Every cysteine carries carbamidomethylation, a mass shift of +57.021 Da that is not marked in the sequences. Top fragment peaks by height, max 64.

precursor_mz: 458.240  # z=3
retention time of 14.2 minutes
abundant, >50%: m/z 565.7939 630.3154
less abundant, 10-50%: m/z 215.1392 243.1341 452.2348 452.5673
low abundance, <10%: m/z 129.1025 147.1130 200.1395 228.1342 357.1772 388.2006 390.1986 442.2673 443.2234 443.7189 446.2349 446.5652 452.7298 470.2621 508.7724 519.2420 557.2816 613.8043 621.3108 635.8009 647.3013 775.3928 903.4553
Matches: {"LENIQKQEQDK": "high, 99%"}
Modifications: none
Elemental formula: C57H97N17O22
Theoretical neutral mass: 1371.6994 Da
Backbone bonds with an ion: 9 of 10
Precursor neutral mass: 1371.698 Da
Marked peaks:
147.1130 y1
390.1986 y3
519.2420 y4
647.3013 y5
775.3928 y6
388.2006 y6²⁺
903.4553 y7
452.2348 y7²⁺
508.7724 y8²⁺
565.7939 y9²⁺
630.3154 y10²⁺
243.1341 b2
357.1772 b3
470.2621 b4
613.8043 b10²⁺
129.1025 y1-H2O
443.2234 y7-H2O²⁺
443.7189 y7-NH3²⁺
557.2816 y9-NH3²⁺
621.3108 y10-H2O²⁺
215.1392 a2
442.2673 a4
452.5673 parent-NH3³⁺
200.1395 int NI-CO
228.1342 int NI

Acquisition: Recorded for this sample: run type: standard. Ions fragmented via HCD. These are synthetic peptides, not a digest.